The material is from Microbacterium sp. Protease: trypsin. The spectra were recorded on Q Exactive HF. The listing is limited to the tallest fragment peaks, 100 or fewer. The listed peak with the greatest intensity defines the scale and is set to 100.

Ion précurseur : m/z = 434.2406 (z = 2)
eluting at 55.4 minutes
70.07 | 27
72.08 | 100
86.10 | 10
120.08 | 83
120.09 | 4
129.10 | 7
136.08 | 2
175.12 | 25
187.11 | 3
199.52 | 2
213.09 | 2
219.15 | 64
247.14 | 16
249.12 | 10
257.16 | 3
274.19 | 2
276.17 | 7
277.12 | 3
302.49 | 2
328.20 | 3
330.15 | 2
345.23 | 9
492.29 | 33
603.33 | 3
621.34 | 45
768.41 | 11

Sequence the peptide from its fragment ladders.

The precursor's neutral mass is 866.467 Da, given m/z 434.2406 and charge 2+.

Series: y; read from: C-terminus; start: water plus a proton (19.018):
y1 175.12: +156.10 = R
y2 274.19: +99.07 = V
y3 345.23: +71.04 = A
y4 492.29: +147.06 = F
y5 621.34: +129.05 = E
y6 768.41: +147.07 = F
Gap from the last y ion to MH+: 99.06 = V

Calculated mass 866.465 Da; matched peptide VFEFAVR.

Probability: 99%
Labelled peaks: 72.08 -> imm(V) | 120.08 -> imm(F) | 219.15 -> a2+ | 621.34 -> y5+ | 492.29 -> y4+ | 175.12 -> y1+ | 247.14 -> b2+ | 768.41 -> y6+ | 249.12 -> internal-FE-CO | 345.23 -> y3+ | 603.33 -> y5-H2O+ | 257.16 -> y2-NH3+ | 328.20 -> y3-NH3+ | 277.12 -> internal-FE | 274.19 -> y2+